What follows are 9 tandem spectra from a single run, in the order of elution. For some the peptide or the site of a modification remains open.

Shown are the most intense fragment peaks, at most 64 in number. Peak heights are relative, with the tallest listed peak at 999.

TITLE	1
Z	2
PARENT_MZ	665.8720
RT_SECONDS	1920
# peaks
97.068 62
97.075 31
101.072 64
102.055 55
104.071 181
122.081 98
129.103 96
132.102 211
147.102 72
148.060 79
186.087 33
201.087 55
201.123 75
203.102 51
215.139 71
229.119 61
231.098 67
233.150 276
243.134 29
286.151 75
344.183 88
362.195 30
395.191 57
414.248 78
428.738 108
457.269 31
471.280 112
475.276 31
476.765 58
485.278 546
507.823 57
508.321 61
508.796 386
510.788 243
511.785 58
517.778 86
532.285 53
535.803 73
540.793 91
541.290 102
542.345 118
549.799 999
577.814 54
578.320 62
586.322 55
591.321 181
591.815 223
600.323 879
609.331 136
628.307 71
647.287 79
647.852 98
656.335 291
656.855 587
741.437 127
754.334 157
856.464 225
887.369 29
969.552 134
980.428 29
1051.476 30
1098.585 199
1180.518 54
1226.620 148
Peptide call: REKKAQDIETL
Assignment confidence: very high
Competing matches: -
Matched intensity: 58% | Species: Homo sapiens
Fragment annotation:
101.072,imm. Q
102.055,imm. E
132.102,y1
201.123,DI-CO internal
203.102,ET-CO internal
215.139,y2-H2O
229.119,DI internal
231.098,ET internal
233.150,y2
243.134,IE internal
286.151,b2
344.183,y3-H2O
362.195,y3
414.248,b3
428.738,b7++
457.269,y4-H2O
475.276,y4
476.765,b8-NH3++
485.278,b8++
540.793,b9-H2O++
541.290,b9-NH3++
542.345,b4
549.799,b9++
591.321,b10-H2O++
591.815,b10-NH3++
600.323,b10++
741.437,b6
856.464,b7
969.552,b8
1098.585,b9

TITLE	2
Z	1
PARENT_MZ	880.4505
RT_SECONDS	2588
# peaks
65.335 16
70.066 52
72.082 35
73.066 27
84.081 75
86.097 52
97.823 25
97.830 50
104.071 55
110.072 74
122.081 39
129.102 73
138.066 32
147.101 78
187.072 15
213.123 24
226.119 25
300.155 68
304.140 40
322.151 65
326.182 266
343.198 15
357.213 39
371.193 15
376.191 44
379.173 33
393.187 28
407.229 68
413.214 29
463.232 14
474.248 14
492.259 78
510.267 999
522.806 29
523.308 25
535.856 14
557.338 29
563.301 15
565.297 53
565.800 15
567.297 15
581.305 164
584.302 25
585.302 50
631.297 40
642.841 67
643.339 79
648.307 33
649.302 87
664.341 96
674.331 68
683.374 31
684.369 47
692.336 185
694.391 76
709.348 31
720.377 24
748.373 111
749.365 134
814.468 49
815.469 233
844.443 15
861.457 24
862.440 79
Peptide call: GELAPSHGL
Assignment confidence: very high
Competing matches: -
Matched intensity: 58% | Species: Homo sapiens
Fragment annotation:
70.066,imm. P
86.097,imm. L/I
110.072,imm. H
187.072,b2
300.155,b3
304.140,PSH-H2O internal
322.151,PSH internal
326.182,y3
343.198,a4
371.193,b4
379.173,PSHG internal
393.187,APSH internal
413.214,y4
492.259,y5-H2O
510.267,y5
581.305,y6
664.341,a7
674.331,b7-H2O
692.336,b7
694.391,y7
749.365,b8
862.440,precursor-H2O

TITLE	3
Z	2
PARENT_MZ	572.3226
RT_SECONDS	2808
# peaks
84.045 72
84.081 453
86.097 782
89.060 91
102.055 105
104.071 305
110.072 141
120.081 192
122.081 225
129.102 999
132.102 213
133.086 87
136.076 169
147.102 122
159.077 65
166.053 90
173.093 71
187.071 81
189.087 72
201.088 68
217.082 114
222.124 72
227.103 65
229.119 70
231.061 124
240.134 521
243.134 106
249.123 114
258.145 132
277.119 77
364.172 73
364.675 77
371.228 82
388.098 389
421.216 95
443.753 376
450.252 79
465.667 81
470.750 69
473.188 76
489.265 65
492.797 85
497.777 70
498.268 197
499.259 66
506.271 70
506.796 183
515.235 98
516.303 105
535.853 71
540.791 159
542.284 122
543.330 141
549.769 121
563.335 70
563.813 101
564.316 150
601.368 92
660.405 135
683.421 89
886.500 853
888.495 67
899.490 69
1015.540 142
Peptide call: KEPESTLRAL
Assignment confidence: high
Competing matches: -
Matched intensity: 37% | Species: Homo sapiens
Fragment annotation:
84.045,imm. E-H2O
84.081,imm. K-NH3
86.097,imm. L/I
102.055,imm. E
132.102,y1
240.134,b2-H2O
258.145,b2
443.753,y8++
563.813,precursor-NH3++
660.405,y6
886.500,y8
1015.540,y9

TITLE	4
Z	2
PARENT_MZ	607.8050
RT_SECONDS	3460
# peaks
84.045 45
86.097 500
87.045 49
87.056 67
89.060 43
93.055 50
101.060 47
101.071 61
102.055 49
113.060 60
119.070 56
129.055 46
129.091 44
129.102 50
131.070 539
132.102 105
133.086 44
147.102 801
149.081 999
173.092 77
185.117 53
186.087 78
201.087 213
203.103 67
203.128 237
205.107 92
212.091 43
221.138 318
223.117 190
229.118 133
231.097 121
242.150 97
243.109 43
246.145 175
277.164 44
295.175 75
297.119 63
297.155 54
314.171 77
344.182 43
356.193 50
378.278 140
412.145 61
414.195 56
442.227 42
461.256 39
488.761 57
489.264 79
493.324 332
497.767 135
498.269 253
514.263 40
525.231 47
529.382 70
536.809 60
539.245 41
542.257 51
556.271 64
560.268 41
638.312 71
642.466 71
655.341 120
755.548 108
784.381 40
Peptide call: AEIQNVEGQNL
Assignment confidence: very high
Competing matches: -
Matched intensity: 26% | Species: Homo sapiens
Fragment annotation:
84.045,imm. E-H2O
86.097,imm. L/I
87.056,imm. N
101.071,imm. Q
102.055,imm. E
132.102,y1
173.092,a2
201.087,b2
229.118,y2-NH3
246.145,y2
314.171,b3
356.193,y3-H2O
414.195,y4-NH3
442.227,b4
539.245,b5-NH3
542.257,y5-H2O
556.271,b5
560.268,y5
638.312,b6-NH3
655.341,b6
784.381,b7

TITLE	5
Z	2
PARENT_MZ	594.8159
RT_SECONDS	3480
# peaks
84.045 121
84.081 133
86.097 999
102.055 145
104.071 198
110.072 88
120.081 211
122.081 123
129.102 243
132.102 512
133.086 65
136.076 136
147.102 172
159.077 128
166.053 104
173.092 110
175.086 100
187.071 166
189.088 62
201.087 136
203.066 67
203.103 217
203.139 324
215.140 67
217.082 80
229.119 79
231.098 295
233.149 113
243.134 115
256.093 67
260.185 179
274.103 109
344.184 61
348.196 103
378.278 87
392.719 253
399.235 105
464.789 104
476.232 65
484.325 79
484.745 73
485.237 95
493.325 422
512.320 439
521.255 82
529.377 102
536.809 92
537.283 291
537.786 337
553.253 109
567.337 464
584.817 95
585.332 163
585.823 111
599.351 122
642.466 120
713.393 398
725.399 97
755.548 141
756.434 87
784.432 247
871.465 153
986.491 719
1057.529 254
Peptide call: RELISNASDAL
Assignment confidence: very high
Competing matches: -
Matched intensity: 51%
Fragment annotation:
84.045,imm. E-H2O
86.097,imm. L/I
102.055,imm. E
132.102,y1
159.077,AS internal
187.071,DA internal
203.066,SD internal
203.139,y2
215.140,EL-CO internal
243.134,EL internal
256.093,ASD-H2O internal
274.103,ASD internal
348.196,b6-H2O++
392.719,b7++
399.235,b3
476.232,y5
484.325,a4
484.745,b9-H2O++
485.237,b9-NH3++
512.320,b4
599.351,b5
713.393,b6
756.434,a7
784.432,b7
871.465,b8
986.491,b9
1057.529,b10

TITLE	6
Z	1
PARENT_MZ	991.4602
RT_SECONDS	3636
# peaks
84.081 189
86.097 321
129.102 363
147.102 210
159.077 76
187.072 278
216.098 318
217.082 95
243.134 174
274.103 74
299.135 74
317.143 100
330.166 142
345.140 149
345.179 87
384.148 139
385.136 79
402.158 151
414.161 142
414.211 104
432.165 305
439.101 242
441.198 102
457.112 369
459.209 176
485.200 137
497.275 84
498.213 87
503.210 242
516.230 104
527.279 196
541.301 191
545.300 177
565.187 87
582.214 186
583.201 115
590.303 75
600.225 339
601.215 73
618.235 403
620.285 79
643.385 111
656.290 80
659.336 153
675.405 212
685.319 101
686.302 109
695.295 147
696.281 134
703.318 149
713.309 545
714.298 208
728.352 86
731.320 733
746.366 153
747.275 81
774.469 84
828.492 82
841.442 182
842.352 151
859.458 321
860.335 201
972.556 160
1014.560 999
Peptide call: GESQTDIEI
Assignment confidence: high
Competing matches: -
Matched intensity: 40% | Species: Homo sapiens
Fragment annotation:
86.097,imm. L/I
159.077,a2
187.072,b2
243.134,y2-H2O
274.103,b3
299.135,SQT-H2O internal
317.143,SQT internal
330.166,TDI internal
345.140,ESQ internal
384.148,b4-H2O
385.136,b4-NH3
402.158,b4
459.209,TDIE internal
485.200,b5-H2O
503.210,b5
590.303,y5
600.225,b6-H2O
601.215,b6-NH3
618.235,b6
713.309,b7-H2O
714.298,b7-NH3
731.320,b7
842.352,b8-H2O

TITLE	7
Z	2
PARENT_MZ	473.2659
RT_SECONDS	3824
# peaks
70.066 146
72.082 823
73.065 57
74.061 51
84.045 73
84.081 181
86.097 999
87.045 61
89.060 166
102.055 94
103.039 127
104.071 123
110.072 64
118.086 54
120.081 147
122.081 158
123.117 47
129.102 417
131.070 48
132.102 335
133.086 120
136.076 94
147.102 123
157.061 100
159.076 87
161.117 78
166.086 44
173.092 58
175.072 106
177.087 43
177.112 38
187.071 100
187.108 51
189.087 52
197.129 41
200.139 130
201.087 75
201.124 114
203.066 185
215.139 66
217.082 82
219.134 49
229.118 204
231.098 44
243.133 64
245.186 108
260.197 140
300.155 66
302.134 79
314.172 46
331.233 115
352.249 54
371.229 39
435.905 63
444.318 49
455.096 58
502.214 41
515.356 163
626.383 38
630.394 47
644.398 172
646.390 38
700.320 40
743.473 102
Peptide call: SDVEAIAKL
Assignment confidence: very high
Competing matches: -
Matched intensity: 56% | Species: Homo sapiens
Fragment annotation:
72.082,imm. V
84.045,imm. E-H2O
84.081,imm. K-NH3
86.097,imm. L/I
102.055,imm. E
132.102,y1
173.092,EA-CO internal
175.072,a2
200.139,AK internal
201.087,EA internal
201.124,VE-CO internal
203.066,b2
229.118,VE internal
260.197,y2
300.155,VEA internal
302.134,b3
314.172,EAI internal
331.233,y3
444.318,y4
502.214,b5
515.356,y5
626.383,y6-H2O
644.398,y6
743.473,y7

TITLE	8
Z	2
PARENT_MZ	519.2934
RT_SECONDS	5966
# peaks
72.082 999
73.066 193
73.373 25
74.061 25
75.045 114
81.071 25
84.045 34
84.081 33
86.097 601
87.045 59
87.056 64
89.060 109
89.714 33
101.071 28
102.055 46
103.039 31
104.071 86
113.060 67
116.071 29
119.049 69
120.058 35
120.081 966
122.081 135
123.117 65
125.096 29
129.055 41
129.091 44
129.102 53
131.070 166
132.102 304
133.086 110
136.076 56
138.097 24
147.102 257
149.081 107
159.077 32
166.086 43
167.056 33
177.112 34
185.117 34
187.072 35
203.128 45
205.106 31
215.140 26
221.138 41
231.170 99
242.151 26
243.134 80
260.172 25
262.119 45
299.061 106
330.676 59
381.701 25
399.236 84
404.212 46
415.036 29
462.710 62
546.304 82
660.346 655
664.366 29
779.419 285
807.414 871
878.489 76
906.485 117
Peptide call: REIFNFVL
Assignment confidence: moderate
Competing matches: -
Fragment annotation:
72.082,imm. V
84.045,imm. E-H2O
86.097,imm. L/I
87.056,imm. N
102.055,imm. E
120.081,imm. F
132.102,y1
215.140,EI-CO internal
231.170,y2
243.134,EI internal
262.119,FN internal
330.676,b5++
399.236,b3
404.212,b6++
546.304,b4
660.346,b5
779.419,a6
807.414,b6
878.489,a7
906.485,b7

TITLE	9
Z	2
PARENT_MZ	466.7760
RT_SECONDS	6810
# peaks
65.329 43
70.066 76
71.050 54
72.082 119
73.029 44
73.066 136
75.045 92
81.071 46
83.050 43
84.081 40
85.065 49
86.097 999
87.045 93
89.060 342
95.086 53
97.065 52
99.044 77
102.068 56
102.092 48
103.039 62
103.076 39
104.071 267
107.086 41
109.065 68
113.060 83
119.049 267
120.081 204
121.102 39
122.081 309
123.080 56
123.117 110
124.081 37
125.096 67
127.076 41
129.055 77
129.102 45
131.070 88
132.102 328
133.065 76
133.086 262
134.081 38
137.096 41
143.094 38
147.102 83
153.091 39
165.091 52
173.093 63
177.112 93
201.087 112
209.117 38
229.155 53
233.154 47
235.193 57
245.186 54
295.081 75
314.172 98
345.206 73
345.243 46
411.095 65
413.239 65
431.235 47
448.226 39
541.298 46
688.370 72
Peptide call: AELVQFLL
Assignment confidence: high
Competing matches: -
Matched intensity: 33%
Fragment annotation:
72.082,imm. V
86.097,imm. L/I
120.081,imm. F
132.102,y1
173.093,a2
201.087,b2
245.186,y2
314.172,b3
413.239,b4
541.298,b5
688.370,b6

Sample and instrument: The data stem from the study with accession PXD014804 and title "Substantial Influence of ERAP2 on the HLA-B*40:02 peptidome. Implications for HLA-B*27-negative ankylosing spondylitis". The material is from Homo sapiens. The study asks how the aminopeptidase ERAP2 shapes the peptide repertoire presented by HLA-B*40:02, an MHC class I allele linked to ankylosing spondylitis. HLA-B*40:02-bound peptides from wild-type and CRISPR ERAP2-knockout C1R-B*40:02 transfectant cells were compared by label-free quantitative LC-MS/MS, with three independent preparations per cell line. The sample: strain: HMy2.C1R transfected with HLA-B*40:02; material: B lymphoblastoid cells; extract: HLA class I-bound peptides (W6/32 immunoaffinity, acid elution). No digest: the peptides were measured without adding a protease. Data were collected with HCD fragmentation on Q Exactive.